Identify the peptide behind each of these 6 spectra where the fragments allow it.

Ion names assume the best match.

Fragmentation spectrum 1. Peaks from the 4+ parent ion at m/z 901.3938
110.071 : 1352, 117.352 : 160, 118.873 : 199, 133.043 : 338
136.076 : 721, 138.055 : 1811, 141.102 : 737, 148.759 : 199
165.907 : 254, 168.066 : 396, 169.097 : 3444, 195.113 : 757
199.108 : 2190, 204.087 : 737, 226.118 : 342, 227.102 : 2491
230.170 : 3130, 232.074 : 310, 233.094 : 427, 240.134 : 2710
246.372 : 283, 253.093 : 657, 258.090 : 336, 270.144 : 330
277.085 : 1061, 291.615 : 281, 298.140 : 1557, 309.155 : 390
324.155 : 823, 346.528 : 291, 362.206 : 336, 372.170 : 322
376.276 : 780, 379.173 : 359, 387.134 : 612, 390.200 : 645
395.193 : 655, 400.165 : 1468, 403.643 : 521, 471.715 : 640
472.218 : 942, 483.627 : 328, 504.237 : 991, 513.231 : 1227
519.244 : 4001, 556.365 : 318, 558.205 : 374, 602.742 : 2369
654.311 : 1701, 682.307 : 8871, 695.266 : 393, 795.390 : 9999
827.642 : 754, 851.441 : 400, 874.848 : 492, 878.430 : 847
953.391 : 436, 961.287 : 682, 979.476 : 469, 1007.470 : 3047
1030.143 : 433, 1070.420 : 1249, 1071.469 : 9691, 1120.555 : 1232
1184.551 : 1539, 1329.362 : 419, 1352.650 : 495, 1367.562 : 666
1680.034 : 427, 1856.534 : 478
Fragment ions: 795.390 = b4, 1071.469 = b6, 682.307 = b3, 519.244 = b2, 169.097 = int. PA, 230.170 = intact tag, 1007.470 = b6-CH4SO, 240.134 = int. PAA, 227.102 = int. PE, 199.108 = int. TP, 654.311 = a3, 298.140 = int. PEA, 1184.551 = b7, 400.165 = int. PAAC[+57.0215], 110.071 = imm(H), 1070.420 = y9, 1120.555 = b7-CH4SO, 513.231 = y4, 277.085 = int. M[+15.9949]E, 878.430 = b5-CH4SO, 324.155 = int. PEP, 195.113 = int. PP, 141.102 = int. PA-CO, 136.076 = imm(Y), 1367.562 = y12, 253.093 = int. DH, 395.193 = int. PPEA, 390.200 = b1, 387.134 = int. C[+57.0215]PE, 1352.650 = b9-CH4SO, 233.094 = int. MT, 695.266 = int. PTEDDH, 558.205 = int. PTEDD, 133.043 = imm(C(cam)), 258.090 = int. C[+57.0215]P, 362.206 = a1, 270.144 = int. TPA, 232.074 = int. AC[+57.0215]
Hits:
1. [+229.1629]-C[+57.0215]EYLM[+15.9949]ELMTPAAC[+57.0215]PEPPPEAPTEDDHDEL 90%

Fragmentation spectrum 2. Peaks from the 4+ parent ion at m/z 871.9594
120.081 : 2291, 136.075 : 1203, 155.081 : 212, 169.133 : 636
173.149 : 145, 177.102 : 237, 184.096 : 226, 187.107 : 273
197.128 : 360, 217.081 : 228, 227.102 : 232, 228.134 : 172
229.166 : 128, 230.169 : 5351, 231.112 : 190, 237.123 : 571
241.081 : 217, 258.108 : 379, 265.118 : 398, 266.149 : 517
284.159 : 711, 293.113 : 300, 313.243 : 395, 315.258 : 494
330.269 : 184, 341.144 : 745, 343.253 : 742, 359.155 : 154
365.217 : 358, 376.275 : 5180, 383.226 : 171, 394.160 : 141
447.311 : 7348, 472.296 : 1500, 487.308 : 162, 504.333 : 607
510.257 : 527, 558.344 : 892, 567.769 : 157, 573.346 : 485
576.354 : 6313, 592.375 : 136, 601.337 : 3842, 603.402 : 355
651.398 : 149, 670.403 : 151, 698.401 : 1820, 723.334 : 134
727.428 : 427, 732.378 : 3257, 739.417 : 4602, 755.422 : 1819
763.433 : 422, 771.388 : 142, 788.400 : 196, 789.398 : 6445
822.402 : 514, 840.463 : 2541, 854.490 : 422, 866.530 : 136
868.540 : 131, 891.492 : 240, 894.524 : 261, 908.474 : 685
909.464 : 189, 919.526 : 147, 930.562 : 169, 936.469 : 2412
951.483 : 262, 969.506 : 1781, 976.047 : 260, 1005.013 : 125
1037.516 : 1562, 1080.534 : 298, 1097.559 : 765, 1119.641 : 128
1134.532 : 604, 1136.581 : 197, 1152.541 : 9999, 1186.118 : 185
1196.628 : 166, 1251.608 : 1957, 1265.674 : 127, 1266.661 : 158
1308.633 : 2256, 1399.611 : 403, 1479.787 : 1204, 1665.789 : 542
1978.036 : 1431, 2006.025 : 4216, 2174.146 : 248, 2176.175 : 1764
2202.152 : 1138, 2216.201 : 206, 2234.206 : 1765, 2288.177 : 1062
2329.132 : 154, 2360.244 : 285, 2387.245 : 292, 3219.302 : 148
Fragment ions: 1152.541 = b8, 447.311 = y2, 789.398 = b5, 576.354 = y3, 230.169 = intact tag, 376.275 = y1, 739.417 = y4, 2006.025 = b14, 601.337 = b3, 732.378 = b4, 840.463 = y5, 936.469 = b6, 120.081 = imm(F), 1308.633 = b10, 1251.608 = b9, 698.401 = int. PENK[+229.1629], 969.506 = y6, 2234.206 = y16, 1037.516 = b7, 472.296 = b2, 1978.036 = a14, 1479.787 = y11, 136.075 = imm(Y), 2202.152 = b16, 558.344 = y3-H2O, 1097.559 = y7, 341.144 = int. PEN, 343.253 = b1, 284.159 = int. PVS, 908.474 = a6, 169.133 = int. PV-CO, 1134.532 = b8-H2O, 237.123 = int. TY-CO, 266.149 = int. PVS-H2O, 315.258 = a1, 573.346 = a3, 265.118 = int. TY, 258.108 = int. QE, 197.128 = int. PV, 293.113 = int. YE, 1080.534 = y7-NH3, 187.107 = int. VS, 894.524 = int. PENK[+229.1629]PV, 976.047 = y13^2+, 2174.146 = a16, 227.102 = int. PE, 217.081 = int. TD, 155.081 = int. GP, 2216.201 = y16-H2O, 1136.581 = b17-NH3^2+, 1186.118 = b18-NH3^2+, 228.134 = int. VQ, 383.226 = int. PVSV, 1196.628 = y8, 359.155 = int. QET, 771.388 = b5-H2O, 394.160 = int. ETY
Hits:
1. [+229.1629]-LEEMGFTDVGPENK[+229.1629]PVSVQETYEAK[+229.1629] 99%

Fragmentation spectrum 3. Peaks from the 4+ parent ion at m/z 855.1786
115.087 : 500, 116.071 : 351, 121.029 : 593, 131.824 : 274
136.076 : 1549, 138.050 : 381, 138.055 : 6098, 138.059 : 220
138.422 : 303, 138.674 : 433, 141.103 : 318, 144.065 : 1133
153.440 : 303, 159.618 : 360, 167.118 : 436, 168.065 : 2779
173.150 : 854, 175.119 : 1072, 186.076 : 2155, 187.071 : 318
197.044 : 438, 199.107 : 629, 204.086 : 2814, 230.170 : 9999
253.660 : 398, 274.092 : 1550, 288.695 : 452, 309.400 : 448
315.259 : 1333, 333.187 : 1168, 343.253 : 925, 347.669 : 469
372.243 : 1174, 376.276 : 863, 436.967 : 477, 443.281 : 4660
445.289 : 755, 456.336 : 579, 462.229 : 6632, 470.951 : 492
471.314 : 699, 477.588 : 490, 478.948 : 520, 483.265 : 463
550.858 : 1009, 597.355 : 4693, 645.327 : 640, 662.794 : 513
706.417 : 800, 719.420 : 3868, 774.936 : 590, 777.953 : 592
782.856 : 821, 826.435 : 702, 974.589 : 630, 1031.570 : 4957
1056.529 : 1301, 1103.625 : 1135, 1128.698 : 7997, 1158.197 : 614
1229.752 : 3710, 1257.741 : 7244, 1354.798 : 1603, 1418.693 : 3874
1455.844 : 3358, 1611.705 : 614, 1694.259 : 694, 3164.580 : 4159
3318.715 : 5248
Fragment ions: 230.170 = intact tag, 1128.698 = b6, 1257.741 = b7, 462.229 = y4, 1031.570 = y7, 1418.693 = y10, 719.420 = b9-H2O^2+, 1229.752 = a7, 1455.844 = b9, 1354.798 = b8, 136.076 = imm(Y), 315.259 = a1, 333.187 = y3, 175.119 = y1, 343.253 = b1, 645.327 = y9^2+, 199.107 = int. PT, 777.953 = b10^2+, 456.336 = b2, 187.071 = int. EG
Hits:
1. [+229.1629]-LLK[+229.1629]EGEEPTVY[+79.9663]SDEEEPK[+229.1629]DESAR 55%
2. [+229.1629]-LLK[+229.1629]EGEEPTVYS[+79.9663]DEEEPK[+229.1629]DESAR 40%
3. [+229.1629]-LLK[+229.1629]EGEEPT[+79.9663]VYSDEEEPK[+229.1629]DESAR 5%
These differ only in where the modification sits.

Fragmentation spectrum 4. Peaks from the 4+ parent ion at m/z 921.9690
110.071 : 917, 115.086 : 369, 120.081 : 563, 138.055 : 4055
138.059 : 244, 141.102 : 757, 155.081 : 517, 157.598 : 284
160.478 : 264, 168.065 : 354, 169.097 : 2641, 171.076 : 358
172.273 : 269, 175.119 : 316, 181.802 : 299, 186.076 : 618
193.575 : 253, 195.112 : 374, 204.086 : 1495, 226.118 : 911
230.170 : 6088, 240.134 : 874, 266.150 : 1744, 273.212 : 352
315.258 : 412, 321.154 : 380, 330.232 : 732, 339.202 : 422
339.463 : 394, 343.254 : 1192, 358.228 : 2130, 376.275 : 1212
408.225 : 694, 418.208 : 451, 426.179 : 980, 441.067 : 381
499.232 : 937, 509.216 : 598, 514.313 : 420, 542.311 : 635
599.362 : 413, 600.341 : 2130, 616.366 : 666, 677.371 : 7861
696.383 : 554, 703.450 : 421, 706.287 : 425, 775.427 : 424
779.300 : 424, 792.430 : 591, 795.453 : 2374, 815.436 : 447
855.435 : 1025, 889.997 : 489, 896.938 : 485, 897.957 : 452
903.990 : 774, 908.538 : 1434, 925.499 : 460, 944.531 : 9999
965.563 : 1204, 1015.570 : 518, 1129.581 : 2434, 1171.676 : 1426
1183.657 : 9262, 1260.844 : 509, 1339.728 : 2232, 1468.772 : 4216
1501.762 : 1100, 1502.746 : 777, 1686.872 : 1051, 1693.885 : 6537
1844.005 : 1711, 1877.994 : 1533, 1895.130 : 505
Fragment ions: 944.531 = y10, 1183.657 = y13, 677.371 = y7, 1693.885 = b16-H3PO4, 230.170 = intact tag, 1468.772 = b14-H3PO4, 169.097 = int. AP, 795.453 = b7, 1339.728 = b13-H3PO4, 358.228 = b2, 600.341 = b11^2+, 266.150 = int. APP, 1877.994 = b18-H3PO4, 908.538 = b8, 965.563 = b9, 855.435 = y18^2+, 426.179 = int. PPAC[+57.0215], 110.071 = imm(H), 226.118 = int. PQ, 240.134 = int. PAA, 903.990 = b17-H3PO4^2+, 141.102 = int. AP-CO, 330.232 = a2, 408.225 = int. PAAPA, 542.311 = b4, 696.383 = b6, 1015.570 = y11, 155.081 = int. PG, 339.202 = int. PQL, 195.112 = int. PP, 175.119 = y1
Hits:
1. [+229.1629]-GAPSPGVLGPHAS[+79.9663]EPQLAPPAC[+57.0215]TPAAPAVPGPPGPR 90%

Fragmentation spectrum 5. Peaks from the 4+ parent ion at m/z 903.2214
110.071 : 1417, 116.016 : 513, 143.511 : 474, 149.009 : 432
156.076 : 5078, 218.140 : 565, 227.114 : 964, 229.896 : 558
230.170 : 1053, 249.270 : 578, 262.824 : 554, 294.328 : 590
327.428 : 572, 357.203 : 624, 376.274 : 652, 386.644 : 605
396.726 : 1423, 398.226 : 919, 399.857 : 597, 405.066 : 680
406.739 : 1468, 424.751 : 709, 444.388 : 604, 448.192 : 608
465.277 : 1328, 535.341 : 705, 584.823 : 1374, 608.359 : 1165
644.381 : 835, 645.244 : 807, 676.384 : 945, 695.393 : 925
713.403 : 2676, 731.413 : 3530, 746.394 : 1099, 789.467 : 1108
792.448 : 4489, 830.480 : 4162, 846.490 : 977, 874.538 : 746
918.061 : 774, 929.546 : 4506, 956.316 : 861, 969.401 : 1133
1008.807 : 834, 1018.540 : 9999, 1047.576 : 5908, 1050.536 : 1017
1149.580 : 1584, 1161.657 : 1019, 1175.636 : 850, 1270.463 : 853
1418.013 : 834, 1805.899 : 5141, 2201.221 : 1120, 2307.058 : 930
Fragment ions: 1018.540 = y7, 929.546 = b7, 792.448 = y5, 830.480 = b6, 731.413 = b5, 713.403 = b5-H2O, 1149.580 = y8, 396.726 = y5^2+, 608.359 = y3, 230.170 = intact tag, 695.393 = y4, 644.381 = b4, 376.274 = y1
Hits:
1. [+229.1629]-TAELSVVSTSVISEQSEQSVAVMPEPSMTK[+229.1629] 90%

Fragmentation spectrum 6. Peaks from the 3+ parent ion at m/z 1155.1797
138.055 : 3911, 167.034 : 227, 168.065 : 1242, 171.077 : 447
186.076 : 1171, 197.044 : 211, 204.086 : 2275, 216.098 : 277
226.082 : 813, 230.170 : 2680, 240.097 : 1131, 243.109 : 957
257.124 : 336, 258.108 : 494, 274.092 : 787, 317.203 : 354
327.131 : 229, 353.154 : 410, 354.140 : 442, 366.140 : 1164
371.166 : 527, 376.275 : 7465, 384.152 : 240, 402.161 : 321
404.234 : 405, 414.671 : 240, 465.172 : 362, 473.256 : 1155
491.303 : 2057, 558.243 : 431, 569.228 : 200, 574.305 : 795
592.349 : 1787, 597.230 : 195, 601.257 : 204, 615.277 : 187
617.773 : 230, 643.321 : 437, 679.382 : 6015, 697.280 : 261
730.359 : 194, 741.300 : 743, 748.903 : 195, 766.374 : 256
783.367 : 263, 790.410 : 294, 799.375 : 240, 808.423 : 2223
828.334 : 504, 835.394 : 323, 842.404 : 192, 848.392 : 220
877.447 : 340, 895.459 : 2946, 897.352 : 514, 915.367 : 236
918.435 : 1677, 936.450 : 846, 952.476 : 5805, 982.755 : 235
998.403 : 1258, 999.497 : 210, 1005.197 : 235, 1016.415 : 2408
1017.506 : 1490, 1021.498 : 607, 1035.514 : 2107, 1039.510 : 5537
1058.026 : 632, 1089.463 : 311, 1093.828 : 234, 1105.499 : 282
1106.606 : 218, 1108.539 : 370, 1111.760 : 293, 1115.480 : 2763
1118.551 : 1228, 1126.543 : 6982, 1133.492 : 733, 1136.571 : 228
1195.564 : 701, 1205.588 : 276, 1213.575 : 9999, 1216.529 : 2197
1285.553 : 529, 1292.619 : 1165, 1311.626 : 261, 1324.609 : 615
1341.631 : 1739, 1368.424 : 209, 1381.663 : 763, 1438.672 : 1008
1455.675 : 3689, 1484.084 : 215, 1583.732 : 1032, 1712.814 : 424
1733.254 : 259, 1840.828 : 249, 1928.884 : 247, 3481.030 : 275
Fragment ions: 1213.575 = y10, 376.275 = y1, 1126.543 = y9, 679.382 = y4, 952.476 = y7, 1039.510 = y8, 1455.675 = y12, 895.459 = y6, 230.170 = intact tag, 1016.415 = b8-H2O, 808.423 = y5, 1216.529 = b10-H2O, 1035.514 = b9-H3PO4, 491.303 = y2, 592.349 = y3, 1341.631 = y11, 473.256 = b3-H3PO4, 240.097 = int. EQ-H2O, 1583.732 = y13, 1438.672 = b14-H3PO4, 243.109 = int. QN, 936.450 = b8-H3PO4, 574.305 = b4-H3PO4, 1381.663 = b13-H3PO4, 741.300 = b5-H2O, 1133.492 = b9, 1195.564 = y10-H2O, 1324.609 = y11-NH3, 1021.498 = y8-H2O, 371.166 = int. QQN, 828.334 = b6-H2O, 258.108 = int. EQ, 404.234 = b2, 1108.539 = y9-H2O, 317.203 = b1, 877.447 = y6-H2O, 257.124 = int. QQ, 835.394 = b7-H3PO4, 402.161 = int. GSEQ, 790.410 = y5-H2O, 1105.499 = a9, 216.098 = int. QS, 783.367 = y13-H2O^2+, 1840.828 = y15, 915.367 = b7-H2O, 1136.571 = b10-H3PO4
Hits:
1. [+229.1629]-SSS[+79.9663]TSSSTVTSSAGSEQQNQSSSGSESTDK[+229.1629] 65%
2. [+229.1629]-SSST[+79.9663]SSSTVTSSAGSEQQNQSSSGSESTDK[+229.1629] 15%
3. [+229.1629]-SSSTS[+79.9663]SSTVTSSAGSEQQNQSSSGSESTDK[+229.1629] 10%
These differ only in where the modification sits.

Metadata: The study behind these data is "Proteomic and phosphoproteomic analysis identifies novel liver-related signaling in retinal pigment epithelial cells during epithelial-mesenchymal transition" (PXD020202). Sample from Homo sapiens. Proteolysis: trypsin. Tandem mass spectra were obtained on Q Exactive. Fragment m/z values are singly charged equivalents where a charge could be assigned, and as recorded otherwise.